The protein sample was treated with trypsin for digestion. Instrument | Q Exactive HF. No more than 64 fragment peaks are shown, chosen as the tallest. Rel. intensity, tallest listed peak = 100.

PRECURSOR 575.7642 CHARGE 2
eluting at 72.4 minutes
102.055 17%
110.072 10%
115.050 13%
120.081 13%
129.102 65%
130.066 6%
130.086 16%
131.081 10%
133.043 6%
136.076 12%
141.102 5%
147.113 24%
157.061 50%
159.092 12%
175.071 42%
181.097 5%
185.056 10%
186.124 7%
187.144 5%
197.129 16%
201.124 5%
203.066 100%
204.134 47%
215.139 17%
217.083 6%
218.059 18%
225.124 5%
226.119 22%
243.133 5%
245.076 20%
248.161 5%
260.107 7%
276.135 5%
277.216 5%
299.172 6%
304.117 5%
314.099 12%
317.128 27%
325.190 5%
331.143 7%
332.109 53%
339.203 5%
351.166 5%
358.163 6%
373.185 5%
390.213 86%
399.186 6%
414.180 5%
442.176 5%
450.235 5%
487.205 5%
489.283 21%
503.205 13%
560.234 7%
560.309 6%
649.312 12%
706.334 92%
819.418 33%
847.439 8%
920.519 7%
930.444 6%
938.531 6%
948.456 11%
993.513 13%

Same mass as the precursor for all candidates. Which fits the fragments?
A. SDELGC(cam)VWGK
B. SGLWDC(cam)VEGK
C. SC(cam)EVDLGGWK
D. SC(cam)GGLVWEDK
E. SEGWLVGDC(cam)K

It is A, SDELGC(cam)VWGK. Matched b and y ion counts: 10 for A, 2 for B, 3 for C, 1 for D and 2 for E.

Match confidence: 99%
Labelled peaks: {"203.066": "b2", "706.334": "y6", "390.213": "y3", "129.102": "y1-H2O", "332.109": "b3", "204.134": "y2", "175.071": "a2", "819.418": "y7", "317.128": "int. GC(cam)V", "147.113": "y1", "489.283": "y4", "245.076": "int. DE", "218.059": "int. GC(cam)", "215.139": "int. EL-CO", "102.055": "Imm-E", "130.086": "y1-NH3", "503.205": "int. GC(cam)VW", "649.312": "y5", "314.099": "b3-H2O", "159.092": "Imm-W", "948.456": "y8", "185.056": "b2-H2O", "186.124": "y2-H2O", "260.107": "int. C(cam)V", "331.143": "int. LGC(cam)", "358.163": "int. DEL", "217.083": "int. DE-CO", "133.043": "Imm-C(cam)", "930.444": "y8-H2O", "243.133": "int. EL", "304.117": "a3", "373.185": "y3-NH3", "225.124": "int. EL-H2O"}